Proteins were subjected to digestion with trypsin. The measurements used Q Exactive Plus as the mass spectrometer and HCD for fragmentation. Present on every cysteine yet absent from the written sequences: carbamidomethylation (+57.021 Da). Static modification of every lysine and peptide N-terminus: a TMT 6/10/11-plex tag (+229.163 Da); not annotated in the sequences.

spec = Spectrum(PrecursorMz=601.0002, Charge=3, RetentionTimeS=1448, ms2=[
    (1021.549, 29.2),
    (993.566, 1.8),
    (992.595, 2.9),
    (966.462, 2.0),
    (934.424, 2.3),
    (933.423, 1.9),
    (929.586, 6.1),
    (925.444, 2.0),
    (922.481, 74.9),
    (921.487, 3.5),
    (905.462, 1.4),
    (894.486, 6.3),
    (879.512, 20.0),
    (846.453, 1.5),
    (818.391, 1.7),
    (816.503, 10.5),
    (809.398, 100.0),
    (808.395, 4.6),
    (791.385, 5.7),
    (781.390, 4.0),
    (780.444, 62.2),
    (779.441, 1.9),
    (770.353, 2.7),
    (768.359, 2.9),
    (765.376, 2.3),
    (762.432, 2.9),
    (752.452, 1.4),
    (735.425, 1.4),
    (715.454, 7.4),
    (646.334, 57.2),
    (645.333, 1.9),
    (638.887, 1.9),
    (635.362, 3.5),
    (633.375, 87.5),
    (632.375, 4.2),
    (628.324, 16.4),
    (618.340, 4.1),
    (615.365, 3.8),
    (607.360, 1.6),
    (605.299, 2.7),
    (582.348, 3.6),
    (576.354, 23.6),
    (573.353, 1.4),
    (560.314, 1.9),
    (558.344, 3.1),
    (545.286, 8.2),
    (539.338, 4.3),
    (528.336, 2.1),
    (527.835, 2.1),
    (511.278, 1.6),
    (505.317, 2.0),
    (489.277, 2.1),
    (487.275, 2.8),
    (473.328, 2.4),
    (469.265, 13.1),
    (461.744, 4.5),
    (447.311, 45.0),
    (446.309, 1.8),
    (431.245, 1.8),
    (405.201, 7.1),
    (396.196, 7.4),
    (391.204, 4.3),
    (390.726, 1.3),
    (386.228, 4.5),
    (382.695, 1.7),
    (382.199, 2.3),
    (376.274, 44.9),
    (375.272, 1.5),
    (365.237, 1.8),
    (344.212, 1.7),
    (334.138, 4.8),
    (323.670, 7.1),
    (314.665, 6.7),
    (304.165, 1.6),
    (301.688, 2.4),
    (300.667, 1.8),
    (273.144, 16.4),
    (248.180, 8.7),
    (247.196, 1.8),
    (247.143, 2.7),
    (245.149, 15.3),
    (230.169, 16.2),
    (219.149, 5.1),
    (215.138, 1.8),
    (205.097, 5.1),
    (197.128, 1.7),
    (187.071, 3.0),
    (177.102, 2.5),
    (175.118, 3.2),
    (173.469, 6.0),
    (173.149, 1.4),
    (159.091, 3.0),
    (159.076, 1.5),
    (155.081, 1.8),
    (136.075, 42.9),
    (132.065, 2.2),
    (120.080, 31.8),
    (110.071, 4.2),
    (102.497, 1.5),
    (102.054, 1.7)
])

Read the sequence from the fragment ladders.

Charge 3+ and m/z 601.0002 put the neutral mass of the precursor at 1799.979 Da.

Stepping through the y ions from the C-terminus, beginning from water plus a proton (19.018):
y1 376.274: +357.256 = K(+229.16)
y2 447.311: +71.037 = A
y3 576.354: +129.043 = E
y4 633.375: +57.021 = G
y5 780.444: +147.069 = F
y6 879.512: +99.068 = V
y7 992.595: +113.083 = L/I
Beyond the last y ion, up to the whole peptide (MH+): 808.39 = a gap (residues unknown)

Start at 1.007 (a proton) and follow the b series from the N-terminus:
b1 344.212: +343.205 = N with the terminal +229.16
b2 431.245: +87.033 = S
b3 545.286: +114.041 = N
b4 646.334: +101.048 = T
b5 809.398: +163.064 = Y
b6 922.481: +113.083 = L/I
b7 1021.549: +99.068 = V

The matched peptide is NSNTYIVFGEAK, calculated mass 1799.982 Da. Caveat: nothing in these steps tells L from I.

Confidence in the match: 99%
Assignments: 102.05 is E immonium | 120.08 is F immonium | 136.08 is Y immonium | 159.08 is internal-GE-CO | 177.10 is internal-FG-CO | 187.07 is internal-GE | 205.10 is internal-FG | 219.15 is internal-VF-CO | 230.17 is whole tag | 247.14 is internal-VF | 304.17 is internal-VFG | 334.14 is internal-FGE | 344.21 is b1 | 376.27 is y1 | 390.73 is y5^2 | 431.25 is b2 | 447.31 is y2 | 545.29 is b3 | 558.34 is y3-H2O | 576.35 is y3 | 615.37 is y4-H2O | 618.34 is a4 | 628.32 is b4-H2O | 633.38 is y4 | 646.33 is b4 | 762.43 is y5-H2O | 780.44 is y5 | 791.39 is b5-H2O | 809.40 is b5 | 879.51 is y6 | 894.49 is a6 | 905.46 is b6-NH3 | 922.48 is b6 | 992.60 is y7 | 1021.55 is b7